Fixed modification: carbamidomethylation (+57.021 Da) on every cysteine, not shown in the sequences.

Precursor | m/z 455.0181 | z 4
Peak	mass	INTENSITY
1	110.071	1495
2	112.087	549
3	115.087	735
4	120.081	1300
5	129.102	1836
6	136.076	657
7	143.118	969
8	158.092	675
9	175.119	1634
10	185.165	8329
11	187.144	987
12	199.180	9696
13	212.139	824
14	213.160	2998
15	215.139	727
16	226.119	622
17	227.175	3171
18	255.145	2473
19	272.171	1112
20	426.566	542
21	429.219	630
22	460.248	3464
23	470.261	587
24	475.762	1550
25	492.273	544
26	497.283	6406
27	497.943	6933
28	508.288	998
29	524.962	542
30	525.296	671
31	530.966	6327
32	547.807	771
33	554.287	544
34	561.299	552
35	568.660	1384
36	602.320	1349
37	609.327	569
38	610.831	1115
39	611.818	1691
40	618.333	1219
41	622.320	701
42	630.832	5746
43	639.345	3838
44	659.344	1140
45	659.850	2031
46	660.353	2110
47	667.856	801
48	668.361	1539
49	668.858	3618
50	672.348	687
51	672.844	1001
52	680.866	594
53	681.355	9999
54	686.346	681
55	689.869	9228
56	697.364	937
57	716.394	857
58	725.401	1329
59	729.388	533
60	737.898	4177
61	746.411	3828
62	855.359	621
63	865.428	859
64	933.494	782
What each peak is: 112.09 = imm(R-NH3) | 158.09 = y1-NH3 | 175.12 = y1 | 185.17 = internal LV-CO | 187.14 = internal LT-CO | 199.18 = a2 | 213.16 = internal LV | 215.14 = internal LT | 226.12 = internal PQ | 227.18 = b2 | 255.15 = y2-NH3 | 272.17 = y2 | 426.57 = y12+++ | 460.25 = y13+++ | 475.76 = y8++ | 497.28 = y4 | 497.94 = y14+++ | 530.97 = y15+++ | 568.66 = y16+++ | 602.32 = y11-NH3++ | 610.83 = y11++ | 630.83 = y12-NH3++ | 639.35 = y12++ | 680.87 = y13-H2O++ | 681.36 = y13-NH3++ | 689.87 = y13++ | 697.36 = y6 | 737.90 = y14-NH3++ | 746.41 = y14++ | 933.49 = y8-NH3
Possible peptides:
1. LLVLTGGGRPRAEPQPR, 99%
Chemical formula: C79H137N27O22 | Calculated monoisotopic mass: 1816.0431 Da | Error: +0.1 ppm | Explained intensity: 74% | Cleavages seen: 11 of 16 | Neutral mass: 1816.043 Da | Residues whose order the peaks leave open: G7-R9, P10-R11, A12-E13, P14-Q15

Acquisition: Recorded for this sample: run type: standard. Ion dissociation was performed by HCD. The peptides are synthetic standards.